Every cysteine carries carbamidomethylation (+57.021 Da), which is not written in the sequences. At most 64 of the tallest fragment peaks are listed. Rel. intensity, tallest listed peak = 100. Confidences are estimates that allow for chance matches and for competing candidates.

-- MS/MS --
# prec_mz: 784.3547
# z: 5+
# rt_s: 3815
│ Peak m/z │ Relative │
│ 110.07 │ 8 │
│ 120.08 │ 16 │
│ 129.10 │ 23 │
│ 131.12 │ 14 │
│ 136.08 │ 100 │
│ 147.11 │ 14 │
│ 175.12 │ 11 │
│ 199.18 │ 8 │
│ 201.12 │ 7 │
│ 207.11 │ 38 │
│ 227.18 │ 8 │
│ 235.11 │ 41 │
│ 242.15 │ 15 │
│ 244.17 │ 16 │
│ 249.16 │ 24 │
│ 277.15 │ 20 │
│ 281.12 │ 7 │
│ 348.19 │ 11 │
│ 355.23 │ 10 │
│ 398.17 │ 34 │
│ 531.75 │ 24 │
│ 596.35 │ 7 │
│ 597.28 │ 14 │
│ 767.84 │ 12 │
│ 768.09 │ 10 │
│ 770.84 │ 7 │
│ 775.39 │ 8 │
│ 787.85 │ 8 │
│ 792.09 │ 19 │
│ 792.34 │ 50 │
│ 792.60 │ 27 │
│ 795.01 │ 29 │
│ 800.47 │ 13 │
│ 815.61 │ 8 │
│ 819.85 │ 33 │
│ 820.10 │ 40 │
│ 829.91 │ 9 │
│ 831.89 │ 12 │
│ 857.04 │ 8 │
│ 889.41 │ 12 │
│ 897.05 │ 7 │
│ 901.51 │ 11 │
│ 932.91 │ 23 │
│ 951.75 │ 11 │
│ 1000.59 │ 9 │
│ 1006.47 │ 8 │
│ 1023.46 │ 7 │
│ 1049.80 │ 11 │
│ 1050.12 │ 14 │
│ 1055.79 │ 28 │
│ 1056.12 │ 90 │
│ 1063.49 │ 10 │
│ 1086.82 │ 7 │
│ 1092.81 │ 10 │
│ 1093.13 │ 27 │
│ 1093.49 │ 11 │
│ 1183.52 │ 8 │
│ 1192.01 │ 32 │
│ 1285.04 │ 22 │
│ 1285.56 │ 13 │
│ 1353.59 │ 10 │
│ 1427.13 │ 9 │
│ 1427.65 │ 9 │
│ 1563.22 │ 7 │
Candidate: YAYLLQPSQFHGEPCNFSDKEVEDCVTNRPCR isolated at M+1
Match probability: 90%
PTMs: only the fixed ones
Matched intensity: 61%
Peak identities:
110.07: immonium H
120.08: immonium F
136.08: immonium Y
175.12: y1
199.18: internal LL-CO
201.12: internal VT
207.11: a2
227.18: internal LL
235.11: b2
242.15: internal LQ
249.16: internal YL-CO
277.15: internal YL
348.19: internal AYL
355.23: internal LLQ
398.17: b3
531.75: y8^2
597.28: internal PSQFH
767.84: y12^2
795.01: y19^3
831.89: y13^2
857.04: y21^3
889.41: y14^2
932.91: y15^2
951.75: y23^3
1006.47: y16^2
1023.46: y25^3
1055.79: y26^3
1056.12: y26^3 13C
1063.49: y17^2
1183.52: b20-NH3^2
1192.01: y19^2
1285.04: y21^2
1353.59: y22^2
1427.13: y23^2

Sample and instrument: Sample from Homo sapiens. The sample: clinical group: histologically normal; time: adult; material: rectum; extract: SDS-PAGE gel protein fractionation; method: gel fractionation, LTQ Orbitrap Elite; fraction: 15. The peptide ions were fragmented by HCD.